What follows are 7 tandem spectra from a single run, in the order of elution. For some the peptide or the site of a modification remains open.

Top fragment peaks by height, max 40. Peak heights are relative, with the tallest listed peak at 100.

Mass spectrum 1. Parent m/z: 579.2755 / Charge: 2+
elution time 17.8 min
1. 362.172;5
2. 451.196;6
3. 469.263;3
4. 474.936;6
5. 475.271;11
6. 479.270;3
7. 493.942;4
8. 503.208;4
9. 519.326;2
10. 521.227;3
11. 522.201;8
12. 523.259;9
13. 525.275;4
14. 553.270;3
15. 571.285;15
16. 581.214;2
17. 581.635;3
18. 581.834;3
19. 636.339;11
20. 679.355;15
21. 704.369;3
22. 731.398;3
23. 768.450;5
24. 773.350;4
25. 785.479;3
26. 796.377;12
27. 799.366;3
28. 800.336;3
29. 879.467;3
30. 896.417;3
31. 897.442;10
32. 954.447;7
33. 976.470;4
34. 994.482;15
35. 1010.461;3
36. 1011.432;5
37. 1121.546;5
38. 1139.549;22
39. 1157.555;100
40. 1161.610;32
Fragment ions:
- 519.326: y4
- 679.355: y5
- 896.417: y7-NH3
- 1010.461: y8
- 1011.432: b8
Candidate: FD[-18.0106]AYC[+57.0215]FKPK, very low, 35%

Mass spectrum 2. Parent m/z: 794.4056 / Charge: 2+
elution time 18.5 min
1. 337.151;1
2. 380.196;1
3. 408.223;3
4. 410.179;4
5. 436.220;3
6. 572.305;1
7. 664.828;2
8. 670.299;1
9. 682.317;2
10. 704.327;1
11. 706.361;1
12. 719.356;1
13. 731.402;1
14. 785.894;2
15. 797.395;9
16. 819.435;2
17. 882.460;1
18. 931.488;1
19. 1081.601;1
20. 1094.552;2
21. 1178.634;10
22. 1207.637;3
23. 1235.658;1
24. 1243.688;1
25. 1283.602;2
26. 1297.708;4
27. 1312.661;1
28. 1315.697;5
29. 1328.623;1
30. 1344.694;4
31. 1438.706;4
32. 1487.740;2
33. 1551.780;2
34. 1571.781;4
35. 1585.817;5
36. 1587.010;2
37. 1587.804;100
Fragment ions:
- 410.179: b3
- 670.299: b5
- 706.361: y6
- 785.894: p-NH3++
- 819.435: y7
- 882.460: b7
- 1178.634: y10
- 1315.697: y11
- 1328.623: b11
- 1587.804: p
Candidate: [+57.0215]-SQHPYVLTEDTLK, medium, 65%

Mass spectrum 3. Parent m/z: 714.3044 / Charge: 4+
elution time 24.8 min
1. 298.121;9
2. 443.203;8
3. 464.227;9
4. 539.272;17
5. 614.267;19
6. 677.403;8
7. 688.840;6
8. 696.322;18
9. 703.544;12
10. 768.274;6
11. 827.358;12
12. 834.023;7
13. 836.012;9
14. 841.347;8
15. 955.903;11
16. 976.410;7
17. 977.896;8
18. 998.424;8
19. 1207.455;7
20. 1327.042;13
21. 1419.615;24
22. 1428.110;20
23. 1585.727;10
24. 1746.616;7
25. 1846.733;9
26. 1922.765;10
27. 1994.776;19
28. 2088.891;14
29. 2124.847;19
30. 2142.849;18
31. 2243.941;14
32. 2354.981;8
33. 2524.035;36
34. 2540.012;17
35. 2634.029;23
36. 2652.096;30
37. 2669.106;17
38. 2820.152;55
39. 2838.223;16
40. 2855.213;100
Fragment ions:
- 298.121: b2-NH3
- 443.203: b3
- 464.227: y7++
- 539.272: y4
- 614.267: b5
- 696.322: b6-NH3
- 1994.776: y16
- 2124.847: y17-NH3
- 2354.981: y19
- 2540.012: y21
Candidate: WQQGNVFSC[+57.0215]SVMHEALHNHYTQK with an iron(III) ion in place of three protons (+52.911 Da) (unlocalised), low, 40%

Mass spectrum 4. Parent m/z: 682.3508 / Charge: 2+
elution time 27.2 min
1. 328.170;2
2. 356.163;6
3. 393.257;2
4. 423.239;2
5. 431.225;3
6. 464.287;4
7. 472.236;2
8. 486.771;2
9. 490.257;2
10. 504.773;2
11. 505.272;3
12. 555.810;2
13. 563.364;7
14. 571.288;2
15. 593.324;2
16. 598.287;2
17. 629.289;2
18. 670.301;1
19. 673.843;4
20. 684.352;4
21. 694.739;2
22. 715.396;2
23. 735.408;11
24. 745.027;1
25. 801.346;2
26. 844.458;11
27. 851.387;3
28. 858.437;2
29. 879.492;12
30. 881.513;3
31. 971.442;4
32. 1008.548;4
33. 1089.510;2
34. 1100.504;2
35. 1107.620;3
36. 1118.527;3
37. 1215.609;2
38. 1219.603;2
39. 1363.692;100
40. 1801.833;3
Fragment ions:
- 393.257: y3
- 431.225: b4
- 563.364: y5
- 571.288: b6
- 673.843: p-NH3++
- 801.346: b8
- 971.442: b10
- 1100.504: b11-H2O
- 1118.527: b11
- 1363.692: p
Candidate: M[+15.9949]VLAT[-18.0106]GDDLGFVK, very low, 15% or M[+15.9949]VLATGD[-18.0106]DLGFVK, very low, 5% or M[+15.9949]VLATGDD[-18.0106]LGFVK, very low, 5%
The site of the modification is ambiguous.

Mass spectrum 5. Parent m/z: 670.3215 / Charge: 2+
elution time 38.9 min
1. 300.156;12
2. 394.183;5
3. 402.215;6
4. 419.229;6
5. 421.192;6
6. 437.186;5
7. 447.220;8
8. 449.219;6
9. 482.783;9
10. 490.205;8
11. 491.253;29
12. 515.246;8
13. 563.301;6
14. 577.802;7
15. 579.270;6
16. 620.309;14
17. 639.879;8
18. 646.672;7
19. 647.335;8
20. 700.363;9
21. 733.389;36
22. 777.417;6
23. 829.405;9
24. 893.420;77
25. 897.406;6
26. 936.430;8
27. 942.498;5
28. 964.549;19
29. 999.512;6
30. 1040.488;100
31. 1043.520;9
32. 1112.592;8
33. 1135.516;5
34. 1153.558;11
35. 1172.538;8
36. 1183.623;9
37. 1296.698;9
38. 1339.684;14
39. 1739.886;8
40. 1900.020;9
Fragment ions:
- 300.156: b3
- 419.229: a4
- 421.192: internal-LFC[+57.0215]
- 447.220: b4
- 491.253: y4
- 620.309: y5
- 733.389: y6
- 893.420: y7
- 936.430: b8
- 1040.488: y8
- 1153.558: y9
Candidate: N[+0.9840]ALFC[+57.0215]LESAWK, fairly high, 95%

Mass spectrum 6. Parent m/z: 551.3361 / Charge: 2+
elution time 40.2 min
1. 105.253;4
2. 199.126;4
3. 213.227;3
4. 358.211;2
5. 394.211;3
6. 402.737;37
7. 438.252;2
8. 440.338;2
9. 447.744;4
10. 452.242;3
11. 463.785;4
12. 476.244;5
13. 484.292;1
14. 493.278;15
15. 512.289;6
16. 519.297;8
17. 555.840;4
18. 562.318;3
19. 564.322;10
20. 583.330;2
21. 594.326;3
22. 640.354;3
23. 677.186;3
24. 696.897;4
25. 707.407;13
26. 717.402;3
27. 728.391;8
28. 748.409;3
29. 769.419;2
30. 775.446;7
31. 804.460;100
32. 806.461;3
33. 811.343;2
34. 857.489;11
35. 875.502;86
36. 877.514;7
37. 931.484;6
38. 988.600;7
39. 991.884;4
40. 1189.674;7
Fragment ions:
- 402.737: y7++
- 438.252: y8++
- 594.326: y5
- 707.407: y6
- 804.460: y7
- 857.489: y8-H2O
- 875.502: y8
- 988.600: y9
Candidate: LLAPLNSVFK, high, 99%

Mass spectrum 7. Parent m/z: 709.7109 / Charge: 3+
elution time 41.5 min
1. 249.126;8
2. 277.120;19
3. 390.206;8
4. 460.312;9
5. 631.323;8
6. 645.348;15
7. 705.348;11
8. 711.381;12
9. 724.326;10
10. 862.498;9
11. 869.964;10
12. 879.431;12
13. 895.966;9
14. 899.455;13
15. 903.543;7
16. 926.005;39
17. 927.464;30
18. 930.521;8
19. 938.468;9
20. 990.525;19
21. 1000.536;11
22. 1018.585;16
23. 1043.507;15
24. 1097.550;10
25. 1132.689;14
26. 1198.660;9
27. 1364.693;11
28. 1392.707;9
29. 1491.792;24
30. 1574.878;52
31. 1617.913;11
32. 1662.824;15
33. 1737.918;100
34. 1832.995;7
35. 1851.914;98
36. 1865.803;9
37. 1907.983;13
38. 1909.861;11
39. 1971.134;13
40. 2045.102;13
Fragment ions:
- 249.126: a2
- 277.120: b2
- 390.206: b3
- 460.312: y4
- 903.543: y8
- 926.005: y16++
- 990.525: y17++
- 1018.585: y9
- 1574.878: y14
- 1737.918: y15
- 1832.995: y16-H2O
Candidate: FEIYSENILN[+0.9840]SLKDITVK, fairly high, 85%

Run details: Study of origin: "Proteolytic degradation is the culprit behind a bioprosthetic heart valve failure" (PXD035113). The material is from Homo sapiens. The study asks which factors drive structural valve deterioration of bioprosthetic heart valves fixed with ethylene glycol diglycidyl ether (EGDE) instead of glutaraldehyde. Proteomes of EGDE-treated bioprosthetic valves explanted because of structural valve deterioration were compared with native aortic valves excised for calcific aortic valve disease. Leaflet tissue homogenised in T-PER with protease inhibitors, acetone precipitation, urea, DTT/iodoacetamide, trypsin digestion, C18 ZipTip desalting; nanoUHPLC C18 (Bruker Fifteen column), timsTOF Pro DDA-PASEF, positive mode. The protein sample was treated with trypsin for digestion.